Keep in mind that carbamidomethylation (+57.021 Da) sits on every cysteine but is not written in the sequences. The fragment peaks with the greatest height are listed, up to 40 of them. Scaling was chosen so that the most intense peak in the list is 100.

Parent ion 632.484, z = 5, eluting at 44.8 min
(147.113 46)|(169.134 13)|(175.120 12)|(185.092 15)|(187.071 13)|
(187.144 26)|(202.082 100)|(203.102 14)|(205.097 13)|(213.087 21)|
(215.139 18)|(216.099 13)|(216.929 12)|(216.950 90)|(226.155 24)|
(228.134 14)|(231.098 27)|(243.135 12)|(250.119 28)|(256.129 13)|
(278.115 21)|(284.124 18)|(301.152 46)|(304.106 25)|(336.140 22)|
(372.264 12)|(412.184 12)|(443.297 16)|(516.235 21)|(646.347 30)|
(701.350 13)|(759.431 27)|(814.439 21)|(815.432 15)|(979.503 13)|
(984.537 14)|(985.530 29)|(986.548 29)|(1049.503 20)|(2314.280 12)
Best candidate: SNVQSPDATEEDFTSHIESEEMHDAPKK (confidence 0.60)
Fragment annotation:
147.113 → y1+
372.264 → y3+
443.297 → y4+
202.082 → b2+
301.152 → b3+
516.235 → b5+
284.124 → b3-NH3+
412.184 → b4-NH3+

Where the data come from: Sample: Bos taurus. Sample details: material: anterior pituitary; time: 21 weeks of age. Protein cleavage by trypsin. Fragmentation: HCD; instrument: Q Exactive HF.